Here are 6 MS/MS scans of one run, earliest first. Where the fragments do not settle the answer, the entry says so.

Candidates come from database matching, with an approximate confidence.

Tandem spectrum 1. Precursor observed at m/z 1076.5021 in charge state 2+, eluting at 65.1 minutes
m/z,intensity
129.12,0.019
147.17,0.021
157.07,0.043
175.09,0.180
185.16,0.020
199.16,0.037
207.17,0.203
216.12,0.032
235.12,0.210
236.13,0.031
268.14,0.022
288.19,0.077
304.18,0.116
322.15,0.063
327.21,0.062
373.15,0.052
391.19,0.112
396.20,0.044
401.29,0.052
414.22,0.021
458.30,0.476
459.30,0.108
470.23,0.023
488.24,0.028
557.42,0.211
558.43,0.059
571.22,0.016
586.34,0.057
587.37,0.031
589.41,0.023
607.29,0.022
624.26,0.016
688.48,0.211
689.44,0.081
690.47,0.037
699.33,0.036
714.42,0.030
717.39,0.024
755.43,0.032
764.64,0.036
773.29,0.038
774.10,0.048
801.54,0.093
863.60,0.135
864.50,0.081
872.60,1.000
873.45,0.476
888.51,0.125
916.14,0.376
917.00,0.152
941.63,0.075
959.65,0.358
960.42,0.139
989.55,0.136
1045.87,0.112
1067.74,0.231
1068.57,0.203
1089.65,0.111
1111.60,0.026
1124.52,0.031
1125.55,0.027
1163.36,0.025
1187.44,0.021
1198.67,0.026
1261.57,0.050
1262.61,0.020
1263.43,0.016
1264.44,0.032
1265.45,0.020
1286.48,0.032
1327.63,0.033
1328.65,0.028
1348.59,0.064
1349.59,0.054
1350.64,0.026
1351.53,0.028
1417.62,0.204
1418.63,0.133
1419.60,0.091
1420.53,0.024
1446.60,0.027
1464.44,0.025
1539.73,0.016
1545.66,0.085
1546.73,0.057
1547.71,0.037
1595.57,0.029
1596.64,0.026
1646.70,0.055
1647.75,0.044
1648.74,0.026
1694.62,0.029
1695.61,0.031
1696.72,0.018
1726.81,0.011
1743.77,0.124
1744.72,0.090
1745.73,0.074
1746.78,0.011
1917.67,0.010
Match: SFSSPTQCS[-18.0106]H[+15.9949]CTSLMVGLIR, possible
Precursor neutral mass: 2150.990 Da
Annotated peaks: y1 +R (175.09), y2 +I (288.19), y3 +L (401.29), y4 +G (458.30), y5 +V (557.42), y6 +M (688.48), y7 +L (801.54), y8 +S (888.51), y9 +T (989.55), y13 (1417.62), y14 +Q (1545.66), y14++ (773.29), y15 +T (1646.70), y16 +P (1743.77), y16++ (872.60), y17++ +S (916.14), y18++ +S (959.65), b2 +SF (235.12), b3 +S (322.15), b6 +SPT (607.29), b11 (1163.36), b12 +T (1264.44), b13 +S (1351.53), b14 +L (1464.44), b15 +M (1595.57), b16 +V (1694.62), y1-H2O (157.07), y16-NH3 (1726.81), y16-H2O++ (863.60), b3-H2O (304.18), b4-H2O (391.19), b5-H2O (488.24), b7-H2O (717.39), b14-H2O (1446.60), a2 (207.17), prec-H2O++ (1067.74), y4 iso1 (459.30), y5 iso1 (558.43), y6 iso1 (689.44), b12 iso1 (1265.45), y13 iso1 (1418.63), y14 iso1 (1546.73), b15 iso1 (1596.64), y15 iso1 (1647.75), b16 iso1 (1695.61), y16 iso1 (1744.72)

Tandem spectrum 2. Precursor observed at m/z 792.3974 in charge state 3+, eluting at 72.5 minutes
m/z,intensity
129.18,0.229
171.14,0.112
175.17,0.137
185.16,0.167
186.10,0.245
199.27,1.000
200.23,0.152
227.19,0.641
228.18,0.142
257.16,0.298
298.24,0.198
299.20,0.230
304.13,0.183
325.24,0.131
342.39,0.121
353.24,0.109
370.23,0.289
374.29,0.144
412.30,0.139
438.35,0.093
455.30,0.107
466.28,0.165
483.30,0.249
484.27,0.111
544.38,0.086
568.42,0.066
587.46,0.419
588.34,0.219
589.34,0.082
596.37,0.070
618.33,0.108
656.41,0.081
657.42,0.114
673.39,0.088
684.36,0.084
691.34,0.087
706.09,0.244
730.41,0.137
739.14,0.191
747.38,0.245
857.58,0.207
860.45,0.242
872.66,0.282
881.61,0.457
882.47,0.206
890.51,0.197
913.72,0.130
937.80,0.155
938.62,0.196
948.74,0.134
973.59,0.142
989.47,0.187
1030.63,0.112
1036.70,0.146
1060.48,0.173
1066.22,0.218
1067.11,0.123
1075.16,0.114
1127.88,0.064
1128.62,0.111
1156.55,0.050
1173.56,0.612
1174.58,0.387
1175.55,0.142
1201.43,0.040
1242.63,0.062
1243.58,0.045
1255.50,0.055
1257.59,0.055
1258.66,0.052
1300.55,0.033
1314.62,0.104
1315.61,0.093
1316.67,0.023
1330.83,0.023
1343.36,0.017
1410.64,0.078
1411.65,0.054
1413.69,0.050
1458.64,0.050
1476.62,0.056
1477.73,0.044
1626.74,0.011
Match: IIANALSSEPAC[+31.9898]LAEIEEDKAR, unlikely
Precursor neutral mass: 2374.170 Da
Annotated peaks: y1 +R (175.17), y3 +KA (374.29), y5 +ED (618.33), y6 +E (747.38), y7 +I (860.45), y8 +E (989.47), y9 +A (1060.48), y10 +L (1173.56), y10++ (587.46), y13 +PAC[+31.9898] (1476.62), y13++ (739.14), y16++ +SSE (890.51), y20++ (1075.16), b2 +II (227.19), b3 +A (298.24), b4 +N (412.30), b5 +A (483.30), b6 +L (596.37), b7++ +S (342.39), y10-NH3 (1156.55), y13-H2O (1458.64), y18-H2O++ (973.59), y19-H2O++ (1030.63), b5-NH3 (466.28), a2 (199.27), a5 (455.30), a6 (568.42), y16-H2O++ or b9-H2O (881.61), y10 iso1 (1174.58), y13 iso1 (1477.73)

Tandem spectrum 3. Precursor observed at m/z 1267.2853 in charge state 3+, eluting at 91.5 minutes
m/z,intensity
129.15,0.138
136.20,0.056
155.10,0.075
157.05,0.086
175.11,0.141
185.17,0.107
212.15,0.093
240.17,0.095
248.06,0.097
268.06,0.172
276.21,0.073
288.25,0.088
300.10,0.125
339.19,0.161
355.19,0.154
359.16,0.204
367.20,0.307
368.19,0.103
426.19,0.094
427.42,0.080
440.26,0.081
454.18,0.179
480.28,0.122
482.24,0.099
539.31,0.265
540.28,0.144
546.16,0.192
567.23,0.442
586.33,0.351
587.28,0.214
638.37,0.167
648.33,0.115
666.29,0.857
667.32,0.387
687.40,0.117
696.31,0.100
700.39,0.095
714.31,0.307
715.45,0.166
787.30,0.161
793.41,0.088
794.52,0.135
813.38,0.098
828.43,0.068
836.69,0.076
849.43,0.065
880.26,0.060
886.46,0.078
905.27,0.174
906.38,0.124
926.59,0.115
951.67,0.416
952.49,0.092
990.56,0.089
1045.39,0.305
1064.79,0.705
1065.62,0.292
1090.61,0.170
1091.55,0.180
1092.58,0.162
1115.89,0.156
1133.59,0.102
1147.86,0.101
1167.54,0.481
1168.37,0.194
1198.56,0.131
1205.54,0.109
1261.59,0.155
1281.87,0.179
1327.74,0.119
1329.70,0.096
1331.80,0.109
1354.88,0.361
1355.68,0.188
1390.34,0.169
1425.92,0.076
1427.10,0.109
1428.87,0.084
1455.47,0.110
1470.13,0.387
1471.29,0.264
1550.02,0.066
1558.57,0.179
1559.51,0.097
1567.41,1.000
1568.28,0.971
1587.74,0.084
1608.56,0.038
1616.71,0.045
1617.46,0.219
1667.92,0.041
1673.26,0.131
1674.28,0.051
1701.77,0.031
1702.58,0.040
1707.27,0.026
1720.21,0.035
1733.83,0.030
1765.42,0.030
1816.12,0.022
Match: SPDPGIVPQEAPVGNSLSELSEENFDGKFANLTPSR isolated at M+1, likely or SPDPGIVPQ[+0.9840]EAPVGNSLSELSEENFDGKFANLTPSR, unlikely or SPDPGIVPQEAPVGN[+0.9840]SLSELSEENFDGKFANLTPSR, unlikely
Precursor neutral mass: 3798.834 Da (M+1 peak)
Annotated peaks (first sequence): y1 +R (175.11), y3 +PS (359.16), y6 +NLT (687.40), y10 (1090.61), y11 +D (1205.54), y19+++ (714.31), y25++ (1354.88), y26++ +A (1390.34), y29++ +PQE (1567.41), y29+++ (1045.39), y30++ +V (1616.71), y31++ +I (1673.26), y31+++ (1115.89), y32++ +G (1701.77), b2 +SP (185.17), b3 +D (300.10), b5 +PG (454.18), b6 +I (567.23), b7 +V (666.29), b11 (1091.55), b7-H2O (648.33), a5 (426.19), a2 or y1-H2O (157.05), b23++ or y33+++ (1167.54), b7 iso1 (667.32)

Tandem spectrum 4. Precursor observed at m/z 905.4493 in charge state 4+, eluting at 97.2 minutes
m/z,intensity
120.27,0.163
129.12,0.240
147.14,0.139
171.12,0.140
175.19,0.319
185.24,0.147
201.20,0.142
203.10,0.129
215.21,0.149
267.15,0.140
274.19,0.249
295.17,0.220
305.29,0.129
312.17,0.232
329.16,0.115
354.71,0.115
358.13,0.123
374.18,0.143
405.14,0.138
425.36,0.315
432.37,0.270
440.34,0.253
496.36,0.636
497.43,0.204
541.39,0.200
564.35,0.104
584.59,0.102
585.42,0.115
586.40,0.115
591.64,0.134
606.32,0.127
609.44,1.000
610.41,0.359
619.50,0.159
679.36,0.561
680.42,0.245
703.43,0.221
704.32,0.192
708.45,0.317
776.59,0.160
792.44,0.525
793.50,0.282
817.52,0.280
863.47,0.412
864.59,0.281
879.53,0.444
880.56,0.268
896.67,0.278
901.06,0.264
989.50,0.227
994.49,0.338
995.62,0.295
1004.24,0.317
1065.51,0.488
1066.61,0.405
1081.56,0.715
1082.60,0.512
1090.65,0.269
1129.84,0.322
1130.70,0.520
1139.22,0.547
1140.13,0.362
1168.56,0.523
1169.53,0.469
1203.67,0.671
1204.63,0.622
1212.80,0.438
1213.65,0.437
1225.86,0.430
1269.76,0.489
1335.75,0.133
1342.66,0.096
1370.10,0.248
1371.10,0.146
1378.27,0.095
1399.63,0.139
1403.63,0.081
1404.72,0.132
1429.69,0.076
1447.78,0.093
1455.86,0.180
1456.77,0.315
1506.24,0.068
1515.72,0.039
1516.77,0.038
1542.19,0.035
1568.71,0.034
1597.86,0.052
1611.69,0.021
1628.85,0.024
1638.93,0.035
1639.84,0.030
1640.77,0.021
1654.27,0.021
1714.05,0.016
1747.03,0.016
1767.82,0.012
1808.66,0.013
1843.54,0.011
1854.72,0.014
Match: RFFLDIASDCPTSDAVNHSLSFISDGNVLALHR isolated at M+1, likely or RFFLDIASDCPTSDAVN[+0.9840]HSLSFISDGNVLALHR, unlikely
The 1 Da shift has two readings: isotope or deamidation.
Precursor neutral mass: 3617.768 Da (M+1 peak)
Annotated peaks (first sequence): y1 +R (175.19), y2 +H (312.17), y3 +L (425.36), y4 +A (496.36), y5 +L (609.44), y5++ (305.29), y6 +V (708.45), y6++ (354.71), y8 +GN (879.53), y8++ (440.34), y9 +D (994.49), y10 +S (1081.56), y10++ (541.39), y15 (1628.85), y23++ (1225.86), y23+++ (817.52), y26++ +SDC (1378.27), b4 (564.35), b5 +D (679.36), b6 +I (792.44), b7 +A (863.47), b7++ (432.37), b9 +SD (1065.51), b10 +C (1168.56), b14 (1568.71), b21++ (1139.22), b22++ +F (1212.80), b25++ +ISD (1370.10), b27++ +GN (1455.86), b31++ (1654.27), y2-NH3 (295.17), y27-H2O++ (1404.72), b22-H2O++ (1203.67), a1 (129.12), a15 (1611.69), prec-H2O++++ (901.06), y4 iso1 (497.43), y5 iso1 (610.41), b5 iso1 (680.42), b6 iso1 (793.50), b7 iso1 (864.59), y8 iso1 (880.56), b9 iso1 (1066.61), y10 iso1 (1082.60), b10 iso1 (1169.53)

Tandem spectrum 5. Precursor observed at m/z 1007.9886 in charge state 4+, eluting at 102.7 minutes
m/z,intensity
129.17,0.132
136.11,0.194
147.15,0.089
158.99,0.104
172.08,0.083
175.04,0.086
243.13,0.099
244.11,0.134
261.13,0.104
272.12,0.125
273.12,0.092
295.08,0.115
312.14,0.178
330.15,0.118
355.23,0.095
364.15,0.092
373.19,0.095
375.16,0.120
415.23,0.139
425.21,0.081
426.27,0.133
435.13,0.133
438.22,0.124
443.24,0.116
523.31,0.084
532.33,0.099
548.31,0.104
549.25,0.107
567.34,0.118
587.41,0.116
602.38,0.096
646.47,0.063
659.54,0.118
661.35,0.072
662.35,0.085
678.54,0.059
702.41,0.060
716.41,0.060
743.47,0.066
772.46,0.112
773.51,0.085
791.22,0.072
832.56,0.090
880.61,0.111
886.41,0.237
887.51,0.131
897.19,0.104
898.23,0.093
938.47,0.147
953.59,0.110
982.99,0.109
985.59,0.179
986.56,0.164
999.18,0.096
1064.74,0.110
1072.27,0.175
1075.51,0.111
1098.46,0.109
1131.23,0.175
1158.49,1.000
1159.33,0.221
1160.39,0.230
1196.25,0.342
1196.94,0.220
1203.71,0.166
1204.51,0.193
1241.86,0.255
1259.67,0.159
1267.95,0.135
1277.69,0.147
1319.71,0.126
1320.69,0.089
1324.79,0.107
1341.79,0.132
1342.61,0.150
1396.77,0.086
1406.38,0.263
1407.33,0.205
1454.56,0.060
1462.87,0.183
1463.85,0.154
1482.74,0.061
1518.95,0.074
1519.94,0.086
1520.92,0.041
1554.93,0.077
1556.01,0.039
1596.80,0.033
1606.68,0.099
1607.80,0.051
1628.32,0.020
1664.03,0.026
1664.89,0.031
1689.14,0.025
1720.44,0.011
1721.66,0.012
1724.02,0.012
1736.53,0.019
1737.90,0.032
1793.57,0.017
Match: NGTGINPYCALIEEAYGLDKIEFLQSHENQEIYQK isolated at M+1, possible or NGTGINPYCALIEEAYGLDKIEFLQSHEN[+0.9840]QEIYQK, unlikely or NGTGINPYCALIEEAYGLDKIEFLQ[+0.9840]SHENQEIYQK, unlikely or NGTGINPYCALIEEAYGLDKIEFLQSHENQ[+0.9840]EIYQK, unlikely
Precursor neutral mass: 4027.925 Da (M+1 peak)
Annotated peaks (first sequence): y1 +K (147.15), y3 +YQ (438.22), y11++ (702.41), y13 +FL (1664.03), y13++ (832.56), y14++ +E (897.19), y15++ +I (953.59), y17++ +DK (1075.51), y19++ +GL (1160.39), y20++ +Y (1241.86), y22++ +EA (1341.79), y23++ +E (1406.38), y24++ +I (1462.87), y26++ +AL (1554.93), y27++ +C (1606.68), y30+++ +NPY (1196.25), b2 +NG (172.08), b4 +TG (330.15), b5 +I (443.24), y5-H2O (662.35), b4-H2O (312.14), b5-H2O (425.21), b5-NH3 (426.27), a5 (415.23), Imm-Y (136.11), y13 iso1 (1664.89)

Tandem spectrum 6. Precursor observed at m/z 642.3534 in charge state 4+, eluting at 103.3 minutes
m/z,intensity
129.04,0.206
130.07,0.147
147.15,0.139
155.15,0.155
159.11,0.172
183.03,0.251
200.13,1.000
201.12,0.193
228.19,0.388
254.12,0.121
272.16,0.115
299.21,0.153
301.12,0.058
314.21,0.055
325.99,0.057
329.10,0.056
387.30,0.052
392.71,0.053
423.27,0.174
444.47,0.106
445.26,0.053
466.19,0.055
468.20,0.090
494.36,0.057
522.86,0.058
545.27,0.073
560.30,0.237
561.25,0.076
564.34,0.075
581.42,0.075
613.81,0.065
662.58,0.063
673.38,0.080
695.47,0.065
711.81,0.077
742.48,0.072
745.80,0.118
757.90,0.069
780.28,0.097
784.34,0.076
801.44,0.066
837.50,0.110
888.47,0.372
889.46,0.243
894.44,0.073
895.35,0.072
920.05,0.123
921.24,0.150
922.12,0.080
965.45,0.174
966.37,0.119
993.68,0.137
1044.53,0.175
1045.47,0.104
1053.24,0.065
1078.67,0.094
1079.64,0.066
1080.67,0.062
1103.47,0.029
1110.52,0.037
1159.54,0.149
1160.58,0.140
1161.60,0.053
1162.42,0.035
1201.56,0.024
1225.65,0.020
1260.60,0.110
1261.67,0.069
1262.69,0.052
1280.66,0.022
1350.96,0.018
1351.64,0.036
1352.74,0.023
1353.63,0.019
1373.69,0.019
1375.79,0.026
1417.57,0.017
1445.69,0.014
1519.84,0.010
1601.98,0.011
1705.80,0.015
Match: NLASLLLHCVQLTDGVSQIHYIK isolated at M+1, probable
Precursor neutral mass: 2565.384 Da (M+1 peak)
Annotated peaks: y1 +K (147.15), y3 +YI (423.27), y4 +H (560.30), y5 +I (673.38), y6 +Q (801.44), y7 +S (888.47), y8++ +V (494.36), y9 +G (1044.53), y9++ (522.86), y10 +D (1159.54), y11 +T (1260.60), y12 +L (1373.69), y16++ (921.24), y21+++ (780.28), b2 +NL (228.19), b3 +A (299.21), b9 (965.45), y1-H2O (129.04), y6-NH3 (784.34), y13-H2O++ (742.48), a2 (200.13), y4 iso1 (561.25), y7 iso1 (889.46), b9 iso1 (966.37), y9 iso1 (1045.47), y11 iso1 (1261.67)

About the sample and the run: Species: Homo sapiens. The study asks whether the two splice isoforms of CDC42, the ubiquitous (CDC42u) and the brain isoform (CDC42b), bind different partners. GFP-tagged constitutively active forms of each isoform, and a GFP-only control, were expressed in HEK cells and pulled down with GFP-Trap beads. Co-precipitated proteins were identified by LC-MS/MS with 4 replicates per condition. Experimental condition: strain: HEK; material: cell lysate; extract: GFP-Trap immunoprecipitation, on-bead trypsin/LysC digest; time: 2 days after transfection. The enzyme used for digestion was trypsin. Acquired on Orbitrap Fusion with HCD. Fragment tolerance: 0.5 m/z.